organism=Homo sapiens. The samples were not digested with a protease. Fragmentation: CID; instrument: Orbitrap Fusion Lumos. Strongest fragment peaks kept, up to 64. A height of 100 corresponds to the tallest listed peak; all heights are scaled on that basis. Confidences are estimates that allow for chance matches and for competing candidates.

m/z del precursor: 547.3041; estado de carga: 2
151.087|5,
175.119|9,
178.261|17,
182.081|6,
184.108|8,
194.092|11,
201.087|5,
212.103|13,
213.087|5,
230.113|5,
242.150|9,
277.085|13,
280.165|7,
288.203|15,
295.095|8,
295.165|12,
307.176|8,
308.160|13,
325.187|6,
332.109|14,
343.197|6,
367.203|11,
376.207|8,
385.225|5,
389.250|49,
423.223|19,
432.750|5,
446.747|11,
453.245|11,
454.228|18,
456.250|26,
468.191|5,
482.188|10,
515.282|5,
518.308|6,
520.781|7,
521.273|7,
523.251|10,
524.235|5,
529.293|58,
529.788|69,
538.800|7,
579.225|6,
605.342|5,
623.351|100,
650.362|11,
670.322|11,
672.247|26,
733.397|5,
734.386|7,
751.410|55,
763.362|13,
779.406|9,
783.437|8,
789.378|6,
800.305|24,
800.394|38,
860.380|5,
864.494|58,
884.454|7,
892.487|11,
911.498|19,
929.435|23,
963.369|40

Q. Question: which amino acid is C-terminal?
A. R, arginine.

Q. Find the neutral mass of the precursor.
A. Neutral mass: 1092.594 Da; formula: (m/z − 1.00728) × 2.

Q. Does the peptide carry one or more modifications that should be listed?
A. No modifications to list.

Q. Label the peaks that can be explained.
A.
| m/z | ion |
|---|---|
| 175.119 | y1 |
| 212.103 | b2-18 |
| 213.087 | b2-17 |
| 230.113 | b2 |
| 288.203 | y2 |
| 325.187 | b3-18 |
| 343.197 | b3 |
| 367.203 | y6-18(2+) |
| 376.207 | y6(2+) |
| 389.250 | y3 |
| 432.750 | y7(2+) |
| 453.245 | b4-18 |
| 454.228 | b4-17 |
| 518.308 | y4-18 |
| 605.342 | y5-18 |
| 623.351 | y5 |
| 733.397 | y6-18 |
| 734.386 | y6-17 |
| 751.410 | y6 |
| 789.378 | b7-17 |
| 864.494 | y7 |

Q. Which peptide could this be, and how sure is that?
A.
  QTIQSFTLR | confident
Probably mixed in: SEDPDQQYL, 2+, precursor 547.73. Ions: y2 295.165, b3 332.109, y3 423.223, b6 672.247, y6 763.362, b7 800.305, b8 963.369